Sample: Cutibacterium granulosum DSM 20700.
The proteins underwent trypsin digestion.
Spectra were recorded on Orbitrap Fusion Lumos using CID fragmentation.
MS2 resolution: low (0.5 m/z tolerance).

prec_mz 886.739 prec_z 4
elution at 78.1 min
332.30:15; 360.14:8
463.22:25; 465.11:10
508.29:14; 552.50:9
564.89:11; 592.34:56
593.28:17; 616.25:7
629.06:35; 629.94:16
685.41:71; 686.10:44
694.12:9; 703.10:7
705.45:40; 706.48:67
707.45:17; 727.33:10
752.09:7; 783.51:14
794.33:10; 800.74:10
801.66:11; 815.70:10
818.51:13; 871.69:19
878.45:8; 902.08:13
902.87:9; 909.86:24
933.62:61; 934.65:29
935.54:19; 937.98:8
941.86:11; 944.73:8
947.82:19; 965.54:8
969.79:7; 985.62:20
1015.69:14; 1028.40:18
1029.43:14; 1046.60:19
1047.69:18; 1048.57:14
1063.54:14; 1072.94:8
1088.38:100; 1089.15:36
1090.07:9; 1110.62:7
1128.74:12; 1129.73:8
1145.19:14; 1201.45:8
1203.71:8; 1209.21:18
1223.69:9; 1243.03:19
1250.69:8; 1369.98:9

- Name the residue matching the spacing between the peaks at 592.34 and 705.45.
  Here the gap is 113.11, a match for leucine or isoleucine (L/I) with its residue mass of 113.08.

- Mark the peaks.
  y3+ +NAK at 332.30, y4+ +M at 463.22, y5+ +E at 592.34, y6+ +I at 705.45, y7+ +L at 818.51, y8+ +D at 933.62, y9+ +I at 1046.60, y20++ at 1088.38, b6+ at 706.48, b9+ +PVL at 1015.69, b9++ at 508.29, b10+ +L at 1128.74, b10++ at 564.89, b11++ +Q at 629.06, b12+ +L at 1369.98, b12++ at 685.41, b14++ +PV at 783.51, b18++ at 969.79, b25+++ at 909.86, b10-H2O+ at 1110.62, b6+ isotope at 707.45, y8+ isotope at 934.65, b10+ isotope at 1129.73

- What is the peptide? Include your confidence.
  {"DRLHAIPVLLQLPVGAEDKFEGVIDLIEMNAK": 0.99}

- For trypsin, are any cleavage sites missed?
  Yes, 2: after R2 and K19.

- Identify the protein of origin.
  Elongation factor G (fusA, A0A9X5LUN3), residues 152 to 183.

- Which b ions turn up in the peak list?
  b6, b9, b10, b11, b12, b14, b18 and b25.